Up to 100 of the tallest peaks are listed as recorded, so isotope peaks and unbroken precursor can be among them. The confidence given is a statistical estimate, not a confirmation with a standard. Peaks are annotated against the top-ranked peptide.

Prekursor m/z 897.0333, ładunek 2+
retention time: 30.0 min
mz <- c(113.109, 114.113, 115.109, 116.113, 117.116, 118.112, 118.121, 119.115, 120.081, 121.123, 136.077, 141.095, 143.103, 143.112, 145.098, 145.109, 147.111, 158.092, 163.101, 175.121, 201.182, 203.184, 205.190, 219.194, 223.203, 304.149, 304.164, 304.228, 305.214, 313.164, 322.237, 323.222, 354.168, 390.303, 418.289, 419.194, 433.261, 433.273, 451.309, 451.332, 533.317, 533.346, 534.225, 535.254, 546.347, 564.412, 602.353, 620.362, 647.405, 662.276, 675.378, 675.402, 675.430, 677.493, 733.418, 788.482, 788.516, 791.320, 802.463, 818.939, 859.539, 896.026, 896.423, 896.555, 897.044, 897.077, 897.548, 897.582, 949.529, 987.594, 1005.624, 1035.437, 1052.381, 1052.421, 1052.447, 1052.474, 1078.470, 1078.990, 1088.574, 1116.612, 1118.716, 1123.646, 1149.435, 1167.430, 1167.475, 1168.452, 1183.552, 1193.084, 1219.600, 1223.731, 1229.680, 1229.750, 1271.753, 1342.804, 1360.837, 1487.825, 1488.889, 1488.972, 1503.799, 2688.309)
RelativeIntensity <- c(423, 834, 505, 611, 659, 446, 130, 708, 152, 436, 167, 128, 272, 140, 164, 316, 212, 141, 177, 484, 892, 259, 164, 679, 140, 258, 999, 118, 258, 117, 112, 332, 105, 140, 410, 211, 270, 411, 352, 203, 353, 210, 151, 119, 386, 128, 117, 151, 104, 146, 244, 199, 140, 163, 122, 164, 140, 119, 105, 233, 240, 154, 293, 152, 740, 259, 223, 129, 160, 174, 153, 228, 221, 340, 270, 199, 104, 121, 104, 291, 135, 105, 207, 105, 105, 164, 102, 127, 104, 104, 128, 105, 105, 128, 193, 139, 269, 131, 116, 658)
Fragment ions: 451.309 y1 +K(+304.21), 564.412 y2 +I, 677.493 y3 +L, 1005.624 y6 +AQE, 1118.716 y7 +I, 1360.837 y9 +IE, 433.273 b1 +(+304.21)-Q, 546.347 b2 +I, 675.402 b3 +E, 788.482 b4 +I, 859.539 b5 +A, 987.594 b6 +Q, 1116.612 b7 +E, 1229.680 b8 +L, 1342.804 b9 +I, 788.516 y4-H2O, 1229.750 y8-H2O, 647.405 a3, 305.214 tag ion, 113.109 reporter, 114.113 reporter, 115.109 reporter, 116.113 reporter, 117.116 reporter, 118.112 reporter, 118.121 reporter, 119.115 reporter
Ranked matches:
1. (+304.21)-QIEIAQELIK(+304.21)	0.99
PTMs: an iTRAQ 8-plex tag on the N-terminus and an iTRAQ 8-plex tag on K10 | Molecular formula: C67[13C]14H141N19[15N]2O23 | Monoisotopic mass: 1792.0920 Da | Error: -22.2 ppm | Intensity explained: 33% | Order taken from the database: none

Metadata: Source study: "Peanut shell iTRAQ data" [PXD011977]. The sample analysed here came from Arachis hypogaea. The sample: run type: fraction series; material: shell; extract: high-pH reversed-phase peptide fraction; itraq channels: mixed treatment conditions. Enzyme used for proteolysis: trypsin. The data come from TripleTOF 5600.